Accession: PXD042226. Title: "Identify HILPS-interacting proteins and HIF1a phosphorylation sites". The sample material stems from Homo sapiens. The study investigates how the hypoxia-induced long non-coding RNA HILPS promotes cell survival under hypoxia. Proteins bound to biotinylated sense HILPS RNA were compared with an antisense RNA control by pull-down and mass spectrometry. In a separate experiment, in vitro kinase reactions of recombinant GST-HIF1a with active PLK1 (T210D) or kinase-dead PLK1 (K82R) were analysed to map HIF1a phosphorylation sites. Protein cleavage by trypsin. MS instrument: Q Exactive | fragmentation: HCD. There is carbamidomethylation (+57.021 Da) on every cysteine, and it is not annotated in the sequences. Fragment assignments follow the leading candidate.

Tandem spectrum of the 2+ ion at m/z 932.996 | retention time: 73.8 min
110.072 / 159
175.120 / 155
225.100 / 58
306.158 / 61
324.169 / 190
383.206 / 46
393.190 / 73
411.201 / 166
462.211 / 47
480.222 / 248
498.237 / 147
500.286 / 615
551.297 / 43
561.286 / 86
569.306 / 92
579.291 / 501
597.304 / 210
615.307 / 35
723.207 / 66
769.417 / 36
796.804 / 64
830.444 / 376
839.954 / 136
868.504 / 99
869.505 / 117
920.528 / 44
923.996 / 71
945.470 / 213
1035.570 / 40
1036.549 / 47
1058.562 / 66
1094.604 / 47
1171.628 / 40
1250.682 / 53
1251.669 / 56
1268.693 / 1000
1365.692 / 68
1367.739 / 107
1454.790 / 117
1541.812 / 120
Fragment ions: 175.120 y1; 500.286 y4; 615.307 y5; 830.444 y7; 945.470 y8; 1058.562 y9; 1171.628 y10; 1268.693 y11; 1454.790 y13; 1541.812 y14; 839.954 y15 2+; 324.169 b3; 411.201 b4; 498.237 b5; 597.304 b6; 920.528 b9; 1250.682 b12; 1365.692 b13; 1251.669 y11-NH3; 306.158 b3-H2O; 393.190 b4-H2O; 480.222 b5-H2O; 579.291 b6-H2O; 383.206 a4; 569.306 a6; 923.996 p-H2O 2+; 225.100 internal HS; 110.072 imm(H)
Ranking:
1. SVHSSVPLLN(deam)SKDPIDR | 99%
Modifications: deamidation on N10 | Chemical formula: C80H133N23O28 | Calculated monoisotopic mass: 1863.9690 Da | Matched intensity: 87% | Protein: Acetyl-CoA carboxylase 1 (ACACA, Q13085) | Location: 1905-1921 | Organism: Homo sapiens | Measured neutral mass: 1863.977 Da